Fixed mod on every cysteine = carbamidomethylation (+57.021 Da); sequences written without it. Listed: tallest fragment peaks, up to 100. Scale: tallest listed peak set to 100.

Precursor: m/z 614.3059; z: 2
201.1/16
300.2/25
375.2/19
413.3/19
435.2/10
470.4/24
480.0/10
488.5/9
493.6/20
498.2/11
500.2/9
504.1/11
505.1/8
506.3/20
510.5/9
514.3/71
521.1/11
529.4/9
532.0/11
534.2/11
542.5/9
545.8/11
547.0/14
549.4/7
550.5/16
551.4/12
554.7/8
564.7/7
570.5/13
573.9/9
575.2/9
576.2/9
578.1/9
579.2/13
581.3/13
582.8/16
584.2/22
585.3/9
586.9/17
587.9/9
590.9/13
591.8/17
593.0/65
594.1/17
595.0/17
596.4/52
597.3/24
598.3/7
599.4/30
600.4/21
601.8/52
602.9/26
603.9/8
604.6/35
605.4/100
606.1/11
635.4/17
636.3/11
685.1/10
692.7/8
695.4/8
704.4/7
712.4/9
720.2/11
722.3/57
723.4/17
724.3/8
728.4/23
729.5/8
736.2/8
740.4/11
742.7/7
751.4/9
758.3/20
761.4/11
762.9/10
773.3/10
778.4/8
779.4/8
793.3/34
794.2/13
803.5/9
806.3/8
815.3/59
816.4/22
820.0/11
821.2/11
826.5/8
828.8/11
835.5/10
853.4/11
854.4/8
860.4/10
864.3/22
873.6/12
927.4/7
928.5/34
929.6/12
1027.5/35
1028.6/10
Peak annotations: 201.1 [b2+]; 375.2 [y3+]; 435.2 [b4+]; 504.1 [y4+]; 506.3 [b5+]; 514.3 [y9++]; 575.2 [b6-H2O+]; 605.4 [precursor-H2O++]; 635.4 [y5+]; 704.4 [y6-H2O+]; 722.3 [y6+]; 723.4 [y6+ 13C]; 793.3 [y7+]; 794.2 [y7+ 13C]; 853.4 [b8+]; 864.3 [y8+]; 1027.5 [y9+]; 1028.6 [y9+ 13C]
Putative peptide: ISYAASMESLR, very high, 99%
Formula: C52H86N14O18S | Theoretical neutral mass: 1226.5965 Da | Precursor mass error: +0.6 ppm | Intensity explained: 28% | Cleavages seen: 7 of 10 | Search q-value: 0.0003 | Source protein: Aminotransferase class I/classII large domain-containing protein (KP509_10G015900, A0A8T2TWG8) | Location: 456-466 | Organism: Ceratopteris richardii | Observed mass: 1226.597 Da | Residues whose order the peaks leave open: I1-S2, S9-R11

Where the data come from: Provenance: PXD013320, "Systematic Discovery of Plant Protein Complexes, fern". Species of origin: Ceratopteris richardii. Recorded for this sample: run type: fraction series; material: frond extract; extract: native extract, size exclusion chromatography. enzyme=trypsin. Note that the instrument was Orbitrap Fusion. Fragment masses are of low resolution, good to about 0.5 m/z.